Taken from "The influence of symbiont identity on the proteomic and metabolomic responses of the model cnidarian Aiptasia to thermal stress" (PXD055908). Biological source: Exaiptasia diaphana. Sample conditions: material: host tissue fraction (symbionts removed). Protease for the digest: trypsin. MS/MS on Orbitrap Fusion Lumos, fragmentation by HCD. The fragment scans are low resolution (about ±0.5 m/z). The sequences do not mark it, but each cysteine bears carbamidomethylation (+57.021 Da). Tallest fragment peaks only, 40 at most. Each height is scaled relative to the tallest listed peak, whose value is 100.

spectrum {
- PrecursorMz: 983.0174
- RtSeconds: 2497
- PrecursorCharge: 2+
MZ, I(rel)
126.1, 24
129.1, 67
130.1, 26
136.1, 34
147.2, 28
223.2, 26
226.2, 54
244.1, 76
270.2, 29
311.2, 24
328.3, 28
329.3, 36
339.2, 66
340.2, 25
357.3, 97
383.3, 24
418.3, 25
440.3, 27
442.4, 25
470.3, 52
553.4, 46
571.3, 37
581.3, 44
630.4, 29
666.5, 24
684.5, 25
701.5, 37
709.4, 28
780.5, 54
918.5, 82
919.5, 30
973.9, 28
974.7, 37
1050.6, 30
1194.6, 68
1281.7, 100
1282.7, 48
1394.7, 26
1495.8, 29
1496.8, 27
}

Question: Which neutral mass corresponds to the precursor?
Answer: In daltons, 1964.020, from (m/z − 1.00728) × 2.

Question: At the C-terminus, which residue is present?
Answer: K (lysine).

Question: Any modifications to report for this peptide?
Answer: Nope.

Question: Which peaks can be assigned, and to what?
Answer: [(129.1, "y1-H2O"), (136.1, "imm(Y)"), (147.2, "y1"), (226.2, "b2-H2O"), (244.1, "b2"), (329.3, "a3"), (339.2, "b3-H2O"), (357.3, "b3"), (418.3, "y4"), (442.4, "a4"), (470.3, "b4"), (553.4, "b5-H2O"), (571.3, "b5"), (581.3, "y5"), (666.5, "b6-H2O"), (684.5, "b6"), (709.4, "y6"), (780.5, "y7"), (973.9, "precursor-H2O^2+"), (1050.6, "y10"), (1194.6, "y12"), (1281.7, "y13"), (1282.7, "y13 iso1"), (1394.7, "y14"), (1495.8, "y15"), (1496.8, "y15 iso1")]

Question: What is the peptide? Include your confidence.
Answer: DKIITISGSGNVAQYAAEK
Est. probability: 99%